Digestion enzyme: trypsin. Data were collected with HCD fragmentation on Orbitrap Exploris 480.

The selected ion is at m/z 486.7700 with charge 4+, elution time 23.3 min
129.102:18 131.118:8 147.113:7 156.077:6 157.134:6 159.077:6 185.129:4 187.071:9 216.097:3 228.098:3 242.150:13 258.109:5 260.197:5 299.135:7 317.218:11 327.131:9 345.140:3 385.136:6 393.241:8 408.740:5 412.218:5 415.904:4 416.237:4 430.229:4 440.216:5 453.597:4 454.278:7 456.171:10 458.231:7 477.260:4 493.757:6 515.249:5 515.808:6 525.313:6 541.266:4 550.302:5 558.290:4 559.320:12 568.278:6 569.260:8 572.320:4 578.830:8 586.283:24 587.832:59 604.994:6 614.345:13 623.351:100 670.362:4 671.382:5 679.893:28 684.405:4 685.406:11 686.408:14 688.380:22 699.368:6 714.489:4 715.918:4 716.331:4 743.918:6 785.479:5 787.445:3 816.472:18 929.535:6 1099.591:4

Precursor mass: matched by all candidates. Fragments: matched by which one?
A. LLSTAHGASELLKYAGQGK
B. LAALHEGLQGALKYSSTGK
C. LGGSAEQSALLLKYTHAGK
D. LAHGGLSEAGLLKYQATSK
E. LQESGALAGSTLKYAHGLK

E = LQESGALAGSTLKYAHGLK. b and y ion matches: 2 for A, 3 for B, 3 for C, 2 for D and 21 for E.

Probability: 0.99
Assignments: y1-H2O at 129.102; y1 at 147.113; internal-AL-CO at 157.134; internal-AL at 185.129; internal-SGA at 216.097; b2 at 242.150; internal-QE at 258.109; y2 at 260.197; y3 at 317.218; internal-QES-H2O at 327.131; internal-QES at 345.140; y7^2 at 408.740; y12^3 at 415.904; y12^3+i at 416.237; b4-H2O at 440.216; y13^3 at 453.597; y4 at 454.278; b5 at 515.249; y9^2 at 515.808; y5 at 525.313; a6 at 558.290; y10^2 at 559.320; b6-H2O at 568.278; b6-NH3 at 569.260; y11-H2O^2 at 578.830; b6 at 586.283; y11^2 at 587.832; y12-H2O^2 at 614.345; y12^2 at 623.351; y13-NH3^2 at 671.382; y13^2 at 679.893; y6 at 688.380; b7 at 699.368; y15^2 at 743.918; y16^2 at 787.445; y7 at 816.472